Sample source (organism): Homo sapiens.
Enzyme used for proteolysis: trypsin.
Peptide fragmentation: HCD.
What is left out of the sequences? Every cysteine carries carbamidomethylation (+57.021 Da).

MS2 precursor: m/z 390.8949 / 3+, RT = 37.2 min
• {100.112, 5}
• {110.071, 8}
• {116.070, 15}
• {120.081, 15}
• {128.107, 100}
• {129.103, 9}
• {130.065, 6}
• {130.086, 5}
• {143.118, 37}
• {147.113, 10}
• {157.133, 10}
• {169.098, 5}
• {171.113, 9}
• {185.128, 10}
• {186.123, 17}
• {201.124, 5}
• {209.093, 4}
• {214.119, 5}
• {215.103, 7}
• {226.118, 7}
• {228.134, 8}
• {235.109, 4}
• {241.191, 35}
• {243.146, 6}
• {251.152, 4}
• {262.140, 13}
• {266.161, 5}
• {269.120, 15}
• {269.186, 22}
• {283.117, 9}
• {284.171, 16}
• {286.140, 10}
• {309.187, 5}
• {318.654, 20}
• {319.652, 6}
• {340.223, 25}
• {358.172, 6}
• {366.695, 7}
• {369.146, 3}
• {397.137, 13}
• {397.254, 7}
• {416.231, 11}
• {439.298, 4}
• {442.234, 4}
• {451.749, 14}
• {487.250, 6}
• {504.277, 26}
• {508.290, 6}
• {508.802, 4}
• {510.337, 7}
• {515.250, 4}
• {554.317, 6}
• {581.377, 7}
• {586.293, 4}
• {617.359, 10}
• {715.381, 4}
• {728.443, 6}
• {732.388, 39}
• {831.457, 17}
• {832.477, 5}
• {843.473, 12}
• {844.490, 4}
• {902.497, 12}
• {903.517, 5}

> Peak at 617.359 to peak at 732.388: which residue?
Gap: 115.029 | Match: aspartate (D) | Residue mass: 115.027

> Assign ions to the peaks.
y1 +K 147.113 | y2 +D 262.140 | y4 +NK 504.277 | y5 +I 617.359 | y5²⁺ 309.187 | y6 +D 732.388 | y6²⁺ 366.695 | y7 +V 831.457 | y7²⁺ 416.231 | y8 +A 902.497 | y8²⁺ 451.749 | y9²⁺ +I 508.290 | b2 +(ac)-II 269.186 | b3 +A 340.223 | b5 +VD 554.317 | y1-H2O 129.103 | y1-NH3 130.086 | y4-NH3 487.250 | a1 128.107 | a2 241.191 | int. AV-CO 143.118 | int. IA-CO 157.133 | int. AV 171.113 | int. IA 185.128 | int. VD 215.103 | int. IN 228.134 | int. NK 243.146 | int. AVD 286.140 | int. NKD 358.172

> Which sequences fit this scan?
  (ac)-IIAVDINKDK (99%)

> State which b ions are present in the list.
b2, b3 and b5.

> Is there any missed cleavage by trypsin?
No cut occurred after K8, so the count is 1.

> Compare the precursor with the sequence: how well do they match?
The expected m/z is 390.8958, making the error -2.3 ppm.

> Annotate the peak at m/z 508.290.
m/z 508.290, ion y9²⁺, the last 9 residues (IAVDINKDK), charge 2+.